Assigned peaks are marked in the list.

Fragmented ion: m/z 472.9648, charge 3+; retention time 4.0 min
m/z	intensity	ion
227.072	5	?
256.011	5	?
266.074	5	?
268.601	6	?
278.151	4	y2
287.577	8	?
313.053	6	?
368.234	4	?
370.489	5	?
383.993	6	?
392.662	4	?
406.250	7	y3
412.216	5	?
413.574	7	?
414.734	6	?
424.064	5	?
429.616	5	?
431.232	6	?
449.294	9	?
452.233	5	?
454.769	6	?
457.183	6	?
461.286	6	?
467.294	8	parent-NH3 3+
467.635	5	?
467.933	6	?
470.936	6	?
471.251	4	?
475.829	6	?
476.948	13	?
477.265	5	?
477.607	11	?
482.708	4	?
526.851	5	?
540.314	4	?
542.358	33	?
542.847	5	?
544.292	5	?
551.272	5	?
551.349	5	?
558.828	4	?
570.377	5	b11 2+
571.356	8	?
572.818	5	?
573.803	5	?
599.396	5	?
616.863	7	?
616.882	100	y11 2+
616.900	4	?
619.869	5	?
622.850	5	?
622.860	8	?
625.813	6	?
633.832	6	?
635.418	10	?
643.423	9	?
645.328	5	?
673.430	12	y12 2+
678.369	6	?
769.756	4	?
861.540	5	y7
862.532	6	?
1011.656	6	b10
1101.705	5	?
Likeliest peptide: ALGSKVKAQKKKM [0.90]
Modified residues: none; Calculated mass: 1415.8646 Da; Share of listed intensity explained: 29%; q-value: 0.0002; Protein match: All-trans-retinol 13,14-reductase (Retsat, Q64FW2); Position in protein: 597-609; Taxon: Mus musculus; Measured neutral mass: 1415.873 Da; Order not fixed by the main ion series: G3-V6, K7-K10, K12-M13

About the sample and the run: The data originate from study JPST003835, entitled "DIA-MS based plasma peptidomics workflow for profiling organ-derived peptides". The sample was obtained from Mus musculus. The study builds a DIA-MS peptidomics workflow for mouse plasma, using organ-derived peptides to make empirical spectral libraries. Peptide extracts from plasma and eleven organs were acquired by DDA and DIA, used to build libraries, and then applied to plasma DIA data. Peptides analyzed as is, no protease digest. Mass spectrometer: timsTOF HT.